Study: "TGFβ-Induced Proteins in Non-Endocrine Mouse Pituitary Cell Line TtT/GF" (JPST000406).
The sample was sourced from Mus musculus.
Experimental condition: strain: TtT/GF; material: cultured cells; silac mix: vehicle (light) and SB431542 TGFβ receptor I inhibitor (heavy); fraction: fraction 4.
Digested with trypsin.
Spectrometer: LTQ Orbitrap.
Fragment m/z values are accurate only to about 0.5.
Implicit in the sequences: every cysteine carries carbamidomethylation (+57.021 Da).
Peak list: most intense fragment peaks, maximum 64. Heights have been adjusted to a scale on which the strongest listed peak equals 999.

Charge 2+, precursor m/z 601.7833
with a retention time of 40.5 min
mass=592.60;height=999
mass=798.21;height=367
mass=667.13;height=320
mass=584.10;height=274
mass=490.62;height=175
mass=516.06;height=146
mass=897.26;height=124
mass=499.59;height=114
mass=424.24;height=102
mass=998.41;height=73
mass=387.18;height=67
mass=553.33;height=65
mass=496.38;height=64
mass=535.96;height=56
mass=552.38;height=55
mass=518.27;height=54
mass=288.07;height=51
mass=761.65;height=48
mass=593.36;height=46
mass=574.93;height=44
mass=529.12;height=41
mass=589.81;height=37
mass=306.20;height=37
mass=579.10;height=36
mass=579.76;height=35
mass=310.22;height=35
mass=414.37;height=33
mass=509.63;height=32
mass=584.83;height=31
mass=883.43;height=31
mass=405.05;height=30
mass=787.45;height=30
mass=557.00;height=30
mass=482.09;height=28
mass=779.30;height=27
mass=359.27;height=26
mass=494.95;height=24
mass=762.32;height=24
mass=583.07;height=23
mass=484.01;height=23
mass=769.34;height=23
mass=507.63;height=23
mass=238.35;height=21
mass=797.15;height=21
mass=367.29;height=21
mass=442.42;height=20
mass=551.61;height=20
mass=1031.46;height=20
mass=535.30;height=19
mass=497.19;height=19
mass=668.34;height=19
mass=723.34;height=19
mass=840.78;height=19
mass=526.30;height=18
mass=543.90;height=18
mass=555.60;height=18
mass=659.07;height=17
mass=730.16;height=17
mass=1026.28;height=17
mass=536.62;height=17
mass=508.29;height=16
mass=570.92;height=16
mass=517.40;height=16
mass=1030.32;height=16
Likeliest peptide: GFTVMNENER(+6) (confidence 99%)
Molecular formula: C43[13C]6H77N15O18S | Precursor error: +2.3 ppm | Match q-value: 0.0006 | Source protein: Choline-phosphate cytidylyltransferase A (Pcyt1a, P49586) | Position in protein: 123-132 | Taxon: Mus musculus | Residues the ladder does not order: G1-F2, E9-R10
Annotation: 592.60 [precursor-18(2+)], 798.21 [y6], 667.13 [y5], 490.62 [y8-18(2+)], 897.26 [y7], 499.59 [y8(2+)], 424.24 [y3], 998.41 [y8], 387.18 [b4-18], 553.33 [y4], 518.27 [b5-18], 288.07 [b3-18], 306.20 [b3], 310.22 [y2], 405.05 [b4], 779.30 [b7], 762.32 [b7-17]